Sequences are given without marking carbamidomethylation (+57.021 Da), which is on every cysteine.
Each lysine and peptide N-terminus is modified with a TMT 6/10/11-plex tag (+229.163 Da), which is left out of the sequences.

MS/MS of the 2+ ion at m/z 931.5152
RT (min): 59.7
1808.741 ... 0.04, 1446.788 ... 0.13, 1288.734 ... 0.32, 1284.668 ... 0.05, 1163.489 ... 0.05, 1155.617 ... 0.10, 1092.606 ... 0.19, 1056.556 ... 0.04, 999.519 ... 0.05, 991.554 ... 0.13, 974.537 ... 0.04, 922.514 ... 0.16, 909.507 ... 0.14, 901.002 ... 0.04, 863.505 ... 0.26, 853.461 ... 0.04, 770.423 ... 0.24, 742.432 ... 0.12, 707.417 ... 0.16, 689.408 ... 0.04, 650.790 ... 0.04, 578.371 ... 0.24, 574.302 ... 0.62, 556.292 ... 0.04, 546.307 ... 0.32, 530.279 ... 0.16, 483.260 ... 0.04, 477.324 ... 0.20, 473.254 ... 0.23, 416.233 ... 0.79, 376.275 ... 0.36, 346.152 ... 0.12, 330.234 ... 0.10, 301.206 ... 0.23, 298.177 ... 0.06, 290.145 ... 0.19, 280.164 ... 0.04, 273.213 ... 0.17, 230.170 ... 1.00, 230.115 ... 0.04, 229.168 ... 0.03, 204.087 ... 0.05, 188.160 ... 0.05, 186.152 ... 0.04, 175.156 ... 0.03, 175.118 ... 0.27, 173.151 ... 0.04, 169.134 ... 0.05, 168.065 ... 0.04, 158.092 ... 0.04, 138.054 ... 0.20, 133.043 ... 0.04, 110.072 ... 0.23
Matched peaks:
376.28 y(1) +K
477.32 y(2) +T
578.37 y(3) +T
707.42 y(4) +E
863.51 y(6) +GV
991.55 y(7) +Q
1092.61 y(8) +T
1288.73 y(10) +PV
1446.79 y(12) +GT
301.21 b(1) +A
416.23 b(2) +D
473.25 b(3) +G
574.30 b(4) +T
770.42 b(6) +PV
999.52 b(8) +TQ
1056.56 b(9) +G
1155.62 b(10) +V
1284.67 b(11) +E
689.41 y(4)-H2O
974.54 y(7)-NH3
556.29 b(4)-H2O
853.46 b(7)-H2O
273.21 a(1)
546.31 a(4)
742.43 a(6)
922.51 p-H2O(2+)
230.12 internal TQ
280.16 internal TPV-H2O
298.18 internal TPV
230.17 intact tag
Candidate: ADGTPVTQGVETTK
ID confidence: very strong, 99%
PTMs: only the fixed ones
Chemical formula: C74[13C]8H138N18[15N]2O28
Mass error: -2.1 ppm
Backbone bonds with an ion: 12 of 13
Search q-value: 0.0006
Precursor neutral mass: 1861.016 Da
Stretches of unproven order: P5-V6

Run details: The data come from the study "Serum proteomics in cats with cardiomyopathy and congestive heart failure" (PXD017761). The sample analysed here came from Felis catus. The sample: material: serum. Digestion was done with trypsin. Analysis was carried out on Q Exactive.